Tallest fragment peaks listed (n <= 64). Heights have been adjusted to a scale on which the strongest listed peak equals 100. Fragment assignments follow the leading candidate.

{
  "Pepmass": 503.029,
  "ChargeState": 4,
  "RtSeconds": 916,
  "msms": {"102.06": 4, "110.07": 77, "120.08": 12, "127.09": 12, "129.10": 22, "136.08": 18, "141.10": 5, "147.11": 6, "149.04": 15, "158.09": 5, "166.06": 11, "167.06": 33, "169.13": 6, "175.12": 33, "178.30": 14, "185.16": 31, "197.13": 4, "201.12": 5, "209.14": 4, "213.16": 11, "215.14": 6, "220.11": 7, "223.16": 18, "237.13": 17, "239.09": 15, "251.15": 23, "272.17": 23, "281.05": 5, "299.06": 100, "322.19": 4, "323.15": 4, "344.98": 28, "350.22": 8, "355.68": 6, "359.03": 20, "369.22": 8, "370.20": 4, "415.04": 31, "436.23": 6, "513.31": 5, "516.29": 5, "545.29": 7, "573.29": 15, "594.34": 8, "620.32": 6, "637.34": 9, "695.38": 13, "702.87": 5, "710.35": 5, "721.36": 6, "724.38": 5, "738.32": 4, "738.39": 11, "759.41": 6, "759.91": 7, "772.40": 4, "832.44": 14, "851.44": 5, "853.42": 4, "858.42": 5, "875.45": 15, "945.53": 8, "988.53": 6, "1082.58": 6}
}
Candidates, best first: no confident match
Precursor neutral mass: 2008.087 Da

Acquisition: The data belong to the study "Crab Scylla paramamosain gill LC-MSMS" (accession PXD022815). The origin of the sample is Scylla paramamosain. Proteins were subjected to digestion with trypsin. Instrument = Orbitrap Fusion Lumos; fragmentation = HCD.